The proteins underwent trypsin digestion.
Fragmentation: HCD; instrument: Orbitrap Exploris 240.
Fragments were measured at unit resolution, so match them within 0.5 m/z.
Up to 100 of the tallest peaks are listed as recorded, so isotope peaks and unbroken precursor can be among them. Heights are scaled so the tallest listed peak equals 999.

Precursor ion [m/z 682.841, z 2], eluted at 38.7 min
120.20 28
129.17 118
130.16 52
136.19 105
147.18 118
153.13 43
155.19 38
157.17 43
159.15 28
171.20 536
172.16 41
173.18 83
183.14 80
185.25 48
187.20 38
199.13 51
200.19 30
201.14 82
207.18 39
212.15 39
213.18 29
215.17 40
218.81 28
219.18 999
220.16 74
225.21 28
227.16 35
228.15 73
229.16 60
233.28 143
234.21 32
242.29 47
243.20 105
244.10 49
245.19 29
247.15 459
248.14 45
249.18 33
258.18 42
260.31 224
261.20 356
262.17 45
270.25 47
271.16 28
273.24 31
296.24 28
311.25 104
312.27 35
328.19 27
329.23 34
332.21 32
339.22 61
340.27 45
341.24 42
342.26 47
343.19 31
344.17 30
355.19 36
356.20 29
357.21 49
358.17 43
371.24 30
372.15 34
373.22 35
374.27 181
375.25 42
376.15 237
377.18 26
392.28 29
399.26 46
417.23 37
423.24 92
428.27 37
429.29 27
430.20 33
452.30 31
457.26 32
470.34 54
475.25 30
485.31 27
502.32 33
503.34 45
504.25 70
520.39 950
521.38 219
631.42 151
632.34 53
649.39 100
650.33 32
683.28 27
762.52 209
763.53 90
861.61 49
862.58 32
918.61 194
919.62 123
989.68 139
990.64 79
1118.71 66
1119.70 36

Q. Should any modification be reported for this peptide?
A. Nope.

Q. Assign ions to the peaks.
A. y1-H2O 129.17 | Imm-Y 136.19 | y1 147.18 | a2 219.18 | y2-H2O 242.29 | y2-NH3 243.20 | b2 247.15 | y2 260.31 | b3 376.15 | b3 M+1 377.18 | y3 423.24 | y4-H2O 502.32 | y4-NH3 503.34 | b5 504.25 | y4 520.39 | y4 M+1 521.38 | y5-H2O 631.42 | y5 649.39 | y5 M+1 650.33 | y6 762.52 | y6 M+1 763.53 | y7 861.61 | y7 M+1 862.58 | y8 918.61 | y8 M+1 919.62 | y9 989.68 | y9 M+1 990.64 | y10 1118.71 | y10 M+1 1119.70

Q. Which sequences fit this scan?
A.
1) DMEAGVLEPYLK - very high, 99%

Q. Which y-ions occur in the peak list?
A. y1, y2, y3, y4, y5, y6, y7, y8, y9 and y10.

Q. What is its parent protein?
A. Protein disulfide-isomerase (LOC409911, A0A7M7TFL1), residues 341 to 352.

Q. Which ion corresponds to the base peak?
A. The identity of the m/z 219.18 peak is a2: the first 2 residues (DM), charge 1+, minus CO.